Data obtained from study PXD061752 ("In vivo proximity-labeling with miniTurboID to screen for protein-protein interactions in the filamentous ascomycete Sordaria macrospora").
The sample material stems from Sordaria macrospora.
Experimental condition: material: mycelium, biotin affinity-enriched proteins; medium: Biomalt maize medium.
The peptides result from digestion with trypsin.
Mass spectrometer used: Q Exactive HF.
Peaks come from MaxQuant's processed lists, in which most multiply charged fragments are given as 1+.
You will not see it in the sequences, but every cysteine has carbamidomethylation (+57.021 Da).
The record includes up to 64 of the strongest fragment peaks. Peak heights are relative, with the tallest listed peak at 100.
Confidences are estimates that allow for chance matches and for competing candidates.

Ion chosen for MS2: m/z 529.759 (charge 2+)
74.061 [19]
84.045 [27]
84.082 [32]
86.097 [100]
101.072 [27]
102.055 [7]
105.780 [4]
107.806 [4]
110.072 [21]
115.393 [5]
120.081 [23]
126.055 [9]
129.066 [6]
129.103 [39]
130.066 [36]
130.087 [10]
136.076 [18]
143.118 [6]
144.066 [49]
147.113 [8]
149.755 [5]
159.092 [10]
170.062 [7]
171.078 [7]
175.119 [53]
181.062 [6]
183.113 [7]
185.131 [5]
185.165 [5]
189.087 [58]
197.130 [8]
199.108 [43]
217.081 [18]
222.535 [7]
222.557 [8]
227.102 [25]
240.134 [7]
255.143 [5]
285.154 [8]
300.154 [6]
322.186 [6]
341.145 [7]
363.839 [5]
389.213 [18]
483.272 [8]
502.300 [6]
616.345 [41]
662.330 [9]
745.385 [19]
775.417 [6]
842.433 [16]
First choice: DTPENIVDR (99%)
Mods: none
Formula: C43H71N13O18
Share of listed intensity explained: 44%
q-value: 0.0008
Protein match: Eukaryotic translation initiation factor 3 subunit B (PRT1, A0A8S9A3D2)
Protein positions: 188-196
Organism: Sordaria macrospora
Measured neutral mass: 1057.503 Da
Order not shown by the fragments: D1-T2, V7-D8
Labelled peaks:
| m/z | ion |
|---|---|
| 74.06 | Imm-T |
| 84.05 | Imm-E-18 |
| 86.10 | Imm-L/I |
| 102.06 | Imm-E |
| 175.12 | y1 |
| 189.09 | a2 |
| 217.08 | b2 |
| 341.15 | int(PEN) |
| 389.21 | y3 |
| 502.30 | y4 |
| 616.35 | y5 |
| 745.39 | y6 |
| 842.43 | y7 |